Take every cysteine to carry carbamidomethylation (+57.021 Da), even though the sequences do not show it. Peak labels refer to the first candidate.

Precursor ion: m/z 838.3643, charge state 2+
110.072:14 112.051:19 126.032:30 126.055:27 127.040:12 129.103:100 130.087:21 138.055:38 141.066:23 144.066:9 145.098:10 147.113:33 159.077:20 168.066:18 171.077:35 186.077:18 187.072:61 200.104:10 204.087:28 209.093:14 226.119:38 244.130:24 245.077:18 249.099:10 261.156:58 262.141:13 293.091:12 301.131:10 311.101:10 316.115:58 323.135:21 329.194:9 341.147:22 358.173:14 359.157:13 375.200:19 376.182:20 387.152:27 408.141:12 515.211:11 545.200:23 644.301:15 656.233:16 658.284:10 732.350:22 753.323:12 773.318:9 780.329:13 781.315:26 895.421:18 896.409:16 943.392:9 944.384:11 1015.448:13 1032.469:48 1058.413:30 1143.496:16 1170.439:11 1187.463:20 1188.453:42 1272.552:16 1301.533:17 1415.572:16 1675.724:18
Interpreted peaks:
110.072: H immonium
129.103: y(1)-H2O
130.087: y(1)-NH3
147.113: y(1)
159.077: a(2)
187.072: b(2)
200.104: internal-AQ
244.130: y(2)-NH3
245.077: internal-DE
261.156: y(2)
301.131: internal-HY
316.115: b(3)
358.173: y(3)-NH3
359.157: a(4)
375.200: y(3)
387.152: b(4)
408.141: internal-YDE
515.211: b(5)
545.200: internal-Q[+0.9840]HYD
732.350: y(6)
753.323: a(7)
781.315: b(7)
895.421: y(7)
944.384: b(8)
1015.448: y(8)-NH3
1032.469: y(8)
1170.439: b(10)-H2O
1188.453: b(10)
1272.552: y(10)-NH3
1301.533: b(11)
1415.572: b(12)
1675.724: precursor
Match: ADEAQQ[+0.9840]HYDEINNK
P(correct): 95%
Runners-up: n/a
Calculated mass: 1674.7122 Da | Precursor error: +1.1 ppm | Cleavages seen: 11 of 13 | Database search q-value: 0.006 | Protein: Tropomyosin (A0A913Y901) | Neutral mass: 1674.714 Da | Residues whose order the peaks leave open: A1-D2, D9-E10

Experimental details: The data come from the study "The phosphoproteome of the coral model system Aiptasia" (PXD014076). In terms of species, the sample is from Exaiptasia diaphana. The sample: material: whole anemones; extract: TiO2 phosphopeptide enrichment after high pH fractionation. The digest was prepared with trypsin. Charge deconvolution was applied to those fragments whose charge was readable.